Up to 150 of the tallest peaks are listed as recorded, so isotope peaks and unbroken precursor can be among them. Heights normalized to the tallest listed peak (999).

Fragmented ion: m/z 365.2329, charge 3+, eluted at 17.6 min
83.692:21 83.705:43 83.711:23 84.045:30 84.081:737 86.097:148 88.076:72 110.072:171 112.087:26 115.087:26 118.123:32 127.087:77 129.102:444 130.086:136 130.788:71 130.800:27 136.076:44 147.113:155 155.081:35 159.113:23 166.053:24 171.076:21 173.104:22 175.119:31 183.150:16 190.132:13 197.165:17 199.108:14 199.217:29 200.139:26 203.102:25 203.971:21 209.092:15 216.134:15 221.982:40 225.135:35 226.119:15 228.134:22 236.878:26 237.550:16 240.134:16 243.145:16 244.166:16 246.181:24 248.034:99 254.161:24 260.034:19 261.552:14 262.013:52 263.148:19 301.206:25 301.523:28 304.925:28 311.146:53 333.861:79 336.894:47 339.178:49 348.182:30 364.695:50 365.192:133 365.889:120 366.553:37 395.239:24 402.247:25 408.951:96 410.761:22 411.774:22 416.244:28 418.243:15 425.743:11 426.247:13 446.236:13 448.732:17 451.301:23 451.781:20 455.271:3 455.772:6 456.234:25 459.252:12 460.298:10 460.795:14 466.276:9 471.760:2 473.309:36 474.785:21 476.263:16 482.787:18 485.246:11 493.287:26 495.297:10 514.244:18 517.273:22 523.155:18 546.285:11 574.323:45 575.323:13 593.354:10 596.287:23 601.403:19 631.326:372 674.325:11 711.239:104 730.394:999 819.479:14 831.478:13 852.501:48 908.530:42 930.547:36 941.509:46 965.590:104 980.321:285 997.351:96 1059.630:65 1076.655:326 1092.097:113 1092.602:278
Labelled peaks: 147.113 is y1 +K; 246.181 is y2 +V; 473.309 is y4 +NI; 601.403 is y5 +K; 301.206 is y5++; 852.501 is y7 +NH; 965.590 is y8 +L; 493.287 is b4; 129.102 is y1-H2O; 130.086 is y1-NH3; 418.243 is y7-NH3++; 474.785 is y8-NH3++; 476.263 is b4-NH3; 831.478 is b7-NH3; 416.244 is b7-NH3++; 930.547 is b8-NH3; 84.081 is imm. K-NH3; 86.097 is imm. L/I; 110.072 is imm. H
Candidate peptides:
#1 KLNHKNIVK - high, 90%
Modified residues: none
Formula: C49H88N16O12
Theoretical neutral mass: 1092.6768 Da
Share of listed intensity explained: 30%
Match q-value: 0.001
Source protein: Serine/threonine-protein kinase TBK1 (TBK1, Q9UHD2)
Precursor neutral mass: 1092.677 Da
Residues the ladder does not order: N3-H4, N6-I7

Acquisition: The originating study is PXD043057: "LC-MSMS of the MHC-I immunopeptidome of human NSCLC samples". The analysed material came from Homo sapiens. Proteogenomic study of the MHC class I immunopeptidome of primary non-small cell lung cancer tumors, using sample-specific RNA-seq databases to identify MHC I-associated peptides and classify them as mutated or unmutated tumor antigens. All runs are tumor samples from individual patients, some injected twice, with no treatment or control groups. Recorded for this sample: material: lung tumor tissue; clinical group: non-small cell lung carcinoma; extract: MHC class I immunoprecipitation (W6/32), eluted peptides. Protease: none. What were the spectra measured on? orbitrap.